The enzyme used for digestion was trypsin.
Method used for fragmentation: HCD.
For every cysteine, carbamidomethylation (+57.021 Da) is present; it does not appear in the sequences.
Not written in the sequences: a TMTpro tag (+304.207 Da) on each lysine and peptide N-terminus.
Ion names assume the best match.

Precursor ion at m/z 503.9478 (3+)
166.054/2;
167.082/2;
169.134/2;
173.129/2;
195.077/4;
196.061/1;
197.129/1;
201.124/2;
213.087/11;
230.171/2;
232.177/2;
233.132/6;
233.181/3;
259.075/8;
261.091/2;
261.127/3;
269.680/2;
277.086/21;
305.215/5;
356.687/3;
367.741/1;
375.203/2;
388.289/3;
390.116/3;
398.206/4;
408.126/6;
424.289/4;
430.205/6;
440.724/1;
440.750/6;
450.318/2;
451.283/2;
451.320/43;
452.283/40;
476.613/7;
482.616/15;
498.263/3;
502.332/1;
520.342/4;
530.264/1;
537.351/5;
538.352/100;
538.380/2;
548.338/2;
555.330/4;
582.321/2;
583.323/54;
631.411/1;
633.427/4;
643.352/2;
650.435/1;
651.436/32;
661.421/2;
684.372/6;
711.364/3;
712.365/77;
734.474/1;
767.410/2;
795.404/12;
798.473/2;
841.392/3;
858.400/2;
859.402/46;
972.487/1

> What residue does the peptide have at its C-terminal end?
Lysine (K)

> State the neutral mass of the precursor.
From (m/z − 1.00728) × 3 we get 1508.822 Da.

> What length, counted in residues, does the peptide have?
Residues: 7.

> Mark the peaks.
- 451.32: y1 +K
- 538.35: y2 +S
- 269.68: y2++
- 651.44: y3 +L
- 798.47: y4 +M[Oxidation]
- 452.28: b1 +F
- 583.32: b2 +M
- 712.37: b3 +E
- 859.40: b4 +M[Oxidation]
- 972.49: b5 +L
- 520.34: y2-H2O
- 633.43: y3-H2O
- 734.47: y4-CH4SO
- 795.40: b4-CH4SO
- 841.39: b4-H2O
- 424.29: a1
- 555.33: a2
- 684.37: a3
- 482.62: precursor-CH4SO+++
- 173.13: int LS-CO
- 201.12: int LS
- 233.13: int M[Oxidation]L-CO
- 259.08: int EM[Oxidation]-H2O
- 261.09: int ME
- 261.13: int M[Oxidation]L
- 277.09: int EM[Oxidation]
- 390.12: int MEM[Oxidation]-H2O
- 408.13: int MEM[Oxidation]
- 305.22: tag ion

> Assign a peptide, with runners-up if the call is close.
#1 FMEM[Oxidation]LSK (confidence 99%)